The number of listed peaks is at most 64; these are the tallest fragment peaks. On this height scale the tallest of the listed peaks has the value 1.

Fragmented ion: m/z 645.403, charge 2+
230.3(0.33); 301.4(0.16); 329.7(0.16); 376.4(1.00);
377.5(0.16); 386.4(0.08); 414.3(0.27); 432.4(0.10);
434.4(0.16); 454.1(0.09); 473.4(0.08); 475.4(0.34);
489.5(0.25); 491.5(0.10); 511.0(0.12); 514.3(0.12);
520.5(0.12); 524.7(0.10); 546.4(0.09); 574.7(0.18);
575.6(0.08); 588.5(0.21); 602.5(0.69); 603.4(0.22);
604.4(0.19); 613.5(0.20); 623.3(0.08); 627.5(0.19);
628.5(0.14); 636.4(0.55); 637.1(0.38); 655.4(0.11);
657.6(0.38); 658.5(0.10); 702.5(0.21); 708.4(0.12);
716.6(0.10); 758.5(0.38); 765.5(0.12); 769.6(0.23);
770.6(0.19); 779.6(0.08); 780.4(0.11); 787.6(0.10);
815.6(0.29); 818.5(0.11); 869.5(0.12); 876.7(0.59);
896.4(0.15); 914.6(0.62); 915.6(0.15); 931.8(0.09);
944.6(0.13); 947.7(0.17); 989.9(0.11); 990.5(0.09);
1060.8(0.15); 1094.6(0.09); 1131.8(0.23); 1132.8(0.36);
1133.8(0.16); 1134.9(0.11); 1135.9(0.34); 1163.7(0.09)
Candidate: [TMT6plex]-AIC[Carbamidomethyl]QLVK[TMT6plex] (confident)
Share of listed intensity explained: 37%; Species: Mus musculus; Precursor neutral mass: 1288.791 Da
Labelled peaks: y1+ at 376.4, b6+ at 914.6, y5+ at 876.7, precursor-H2O++ at 636.4, y2+ at 475.4, b5+ at 815.6, b2+ at 414.3, y3+ at 588.5, b4+ at 702.5, b1+ at 301.4, y1+ isotope at 377.5, b6+ isotope at 915.6, a5+ at 787.6, y4+ at 716.6, a3+ at 546.4, a2+ at 386.4

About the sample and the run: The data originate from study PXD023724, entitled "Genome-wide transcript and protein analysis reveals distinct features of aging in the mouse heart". Sample species: Mus musculus. Sample details: strain: Diversity Outbred; material: heart; mixed in run: 10 mice of ages 6, 12 and 18 months, both sexes. Protease used: trypsin. Instrument: Orbitrap Fusion; fragmentation: CID. Fragment tolerance: 0.5 m/z.